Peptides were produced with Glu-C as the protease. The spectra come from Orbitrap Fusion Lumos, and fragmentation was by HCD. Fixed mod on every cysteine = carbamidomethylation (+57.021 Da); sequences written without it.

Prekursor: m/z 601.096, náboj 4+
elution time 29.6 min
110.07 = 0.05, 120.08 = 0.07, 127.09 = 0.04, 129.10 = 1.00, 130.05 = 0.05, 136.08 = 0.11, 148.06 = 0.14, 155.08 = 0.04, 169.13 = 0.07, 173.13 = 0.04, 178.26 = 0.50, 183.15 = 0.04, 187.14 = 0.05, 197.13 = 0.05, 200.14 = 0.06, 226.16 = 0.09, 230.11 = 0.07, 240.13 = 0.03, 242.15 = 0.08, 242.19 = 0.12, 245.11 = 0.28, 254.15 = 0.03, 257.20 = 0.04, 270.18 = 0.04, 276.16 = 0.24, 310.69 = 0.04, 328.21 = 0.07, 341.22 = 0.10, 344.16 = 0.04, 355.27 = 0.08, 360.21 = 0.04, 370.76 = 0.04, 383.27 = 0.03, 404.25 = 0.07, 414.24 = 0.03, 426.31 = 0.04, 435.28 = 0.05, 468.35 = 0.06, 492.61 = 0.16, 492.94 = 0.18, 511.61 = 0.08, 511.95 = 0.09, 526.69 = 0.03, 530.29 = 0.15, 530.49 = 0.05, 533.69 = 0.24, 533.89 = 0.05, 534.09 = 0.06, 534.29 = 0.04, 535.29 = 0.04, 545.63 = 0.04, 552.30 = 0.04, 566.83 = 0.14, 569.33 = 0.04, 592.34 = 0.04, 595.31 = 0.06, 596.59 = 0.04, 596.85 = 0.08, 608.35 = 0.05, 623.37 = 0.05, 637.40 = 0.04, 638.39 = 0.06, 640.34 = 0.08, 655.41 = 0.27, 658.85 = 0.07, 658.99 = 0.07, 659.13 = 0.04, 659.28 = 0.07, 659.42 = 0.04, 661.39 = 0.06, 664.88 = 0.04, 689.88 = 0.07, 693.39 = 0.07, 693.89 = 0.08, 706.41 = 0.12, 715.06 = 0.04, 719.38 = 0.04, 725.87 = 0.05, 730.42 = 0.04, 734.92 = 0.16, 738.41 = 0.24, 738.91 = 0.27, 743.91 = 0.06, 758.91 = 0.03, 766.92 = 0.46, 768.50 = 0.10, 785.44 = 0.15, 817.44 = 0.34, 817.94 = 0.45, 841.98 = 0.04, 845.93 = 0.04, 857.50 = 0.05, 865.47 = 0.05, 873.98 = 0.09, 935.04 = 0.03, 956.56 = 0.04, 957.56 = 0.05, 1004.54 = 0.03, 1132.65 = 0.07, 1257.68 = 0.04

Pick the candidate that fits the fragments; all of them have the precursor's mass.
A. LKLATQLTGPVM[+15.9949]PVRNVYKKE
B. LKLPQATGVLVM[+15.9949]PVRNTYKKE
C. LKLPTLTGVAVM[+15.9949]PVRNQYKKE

The answer is LKLATQLTGPVM[+15.9949]PVRNVYKKE, option A. Counting the matched b and y ions gives 20 for A, 5 for B and 7 for C.

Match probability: 0.99
Annotation:
y1+: 148.06
y2+: 276.16
y3+: 404.25
y9+: 1132.65
y9++: 566.83
y10++: 640.34
y11++: 689.88
y12++: 738.41
y12+++: 492.61
y13++: 766.92
y13+++: 511.61
y14++: 817.44
y15++: 873.98
b2+: 242.19
b3+: 355.27
b4+: 426.31
b6+: 655.41
b6++: 328.21
b7+: 768.50
b8++: 435.28
y1-H2O+: 130.05
y10-CH4SO++: 608.35
y12-CH4SO++: 706.41
y13-CH4SO++: 734.92
y14-CH4SO++: 785.44
y15-CH4SO++: 841.98
y15-NH3++: 865.47
b3-H2O++: 169.13
b6-H2O+: 637.40
b6-NH3+: 638.39
prec-H2O++++: 596.59
prec-NH3++++: 596.85
int(GPV): 254.15
int(PVM[+15.9949]): 344.16
int(LATQ): 414.24
immonium Y: 136.08
y12+++ M+1: 492.94
y13+++ M+1: 511.95
y12++ M+1: 738.91
y14++ M+1: 817.94